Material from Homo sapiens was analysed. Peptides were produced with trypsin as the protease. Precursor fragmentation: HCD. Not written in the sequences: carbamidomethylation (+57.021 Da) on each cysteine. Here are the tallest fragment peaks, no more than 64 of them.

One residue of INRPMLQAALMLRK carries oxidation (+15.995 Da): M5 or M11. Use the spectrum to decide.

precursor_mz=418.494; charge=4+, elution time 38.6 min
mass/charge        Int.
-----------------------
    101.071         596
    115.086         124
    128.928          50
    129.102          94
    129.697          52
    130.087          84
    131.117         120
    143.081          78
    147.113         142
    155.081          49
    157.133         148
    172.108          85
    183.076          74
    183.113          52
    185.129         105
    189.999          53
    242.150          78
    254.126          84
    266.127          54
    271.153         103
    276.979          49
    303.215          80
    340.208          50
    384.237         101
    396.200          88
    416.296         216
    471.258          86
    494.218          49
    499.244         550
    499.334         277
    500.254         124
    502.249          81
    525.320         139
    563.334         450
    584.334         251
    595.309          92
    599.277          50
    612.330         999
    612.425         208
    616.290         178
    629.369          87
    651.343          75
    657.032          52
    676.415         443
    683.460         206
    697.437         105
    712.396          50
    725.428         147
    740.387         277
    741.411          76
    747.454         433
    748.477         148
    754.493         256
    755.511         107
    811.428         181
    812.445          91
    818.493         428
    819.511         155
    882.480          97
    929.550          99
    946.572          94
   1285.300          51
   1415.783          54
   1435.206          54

Ion(s) y4 at 563.334, b5 at 612.330 and y5 at 676.415: match for M11, no match for M5. Result: site M11, INRPMLQAALM(ox)LRK.

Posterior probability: 0.99
Labelled peaks: y1 = 147.113; y2 = 303.215; y3 = 416.296; y4 = 563.334; y5 = 676.415; y6 = 747.454; y7 = 818.493; b3 = 384.237; b5 = 612.330; y1-H2O = 129.102; y1-NH3 = 130.087; y4-CH4SO = 499.334; y6-CH4SO = 683.460; y7-CH4SO = 754.493; b5-NH3 = 595.309; a5 = 584.334; int(NRPM) = 499.244; immonium Q = 101.071